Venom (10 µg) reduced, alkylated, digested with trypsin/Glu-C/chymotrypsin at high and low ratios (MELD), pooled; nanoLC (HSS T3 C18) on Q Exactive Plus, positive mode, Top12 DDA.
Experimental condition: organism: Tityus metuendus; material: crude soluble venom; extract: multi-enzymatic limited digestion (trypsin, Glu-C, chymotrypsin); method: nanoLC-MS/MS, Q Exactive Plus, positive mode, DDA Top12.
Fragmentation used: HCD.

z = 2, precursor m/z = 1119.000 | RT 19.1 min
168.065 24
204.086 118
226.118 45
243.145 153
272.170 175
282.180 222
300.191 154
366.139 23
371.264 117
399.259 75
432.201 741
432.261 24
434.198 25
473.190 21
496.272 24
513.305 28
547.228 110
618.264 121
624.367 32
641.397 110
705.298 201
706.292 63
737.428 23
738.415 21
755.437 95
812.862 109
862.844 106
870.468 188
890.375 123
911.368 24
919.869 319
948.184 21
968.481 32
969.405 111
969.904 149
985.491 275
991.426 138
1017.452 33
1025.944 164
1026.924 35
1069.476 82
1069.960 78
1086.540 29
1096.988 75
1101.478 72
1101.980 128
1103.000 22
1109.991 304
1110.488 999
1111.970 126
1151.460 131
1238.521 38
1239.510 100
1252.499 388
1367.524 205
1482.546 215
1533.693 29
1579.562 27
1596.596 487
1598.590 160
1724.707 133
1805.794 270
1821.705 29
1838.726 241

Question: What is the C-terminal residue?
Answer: N (asparagine).

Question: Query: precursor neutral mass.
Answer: The value is 2235.985 Da, the product of (m/z − 1.00728) and 2.

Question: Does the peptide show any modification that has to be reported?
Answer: No reportable modification.

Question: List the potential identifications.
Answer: VSLVNKNDDTCTGQSADCPRN
Chance of being right: 0.98
Other possibilities: -

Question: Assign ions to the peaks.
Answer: 1110.488: prec-NH3++, 1596.596: y15, 1252.499: y12, 919.869: y17++, 1109.991: prec-H2O++, 985.491: b9, 1838.726: y17, 282.180: b3-H2O, 1482.546: y14, 1367.524: y13, 870.468: b8, 1025.944: y19++, 300.191: b3, 243.145: int NK, 969.904: y18++ M+1, 1724.707: y16, 1151.460: y11, 890.375: y8, 371.264: a4, 969.405: y18++, 641.397: b6, 862.844: y16++, 755.437: b7, 399.259: b4, 624.367: b6-NH3, 1821.705: y17-NH3, 1086.540: b10, 513.305: b5, 1579.562: y15-NH3, 496.272: b5-NH3, 911.368: y17-NH3++, 737.428: b7-H2O, 738.415: b7-NH3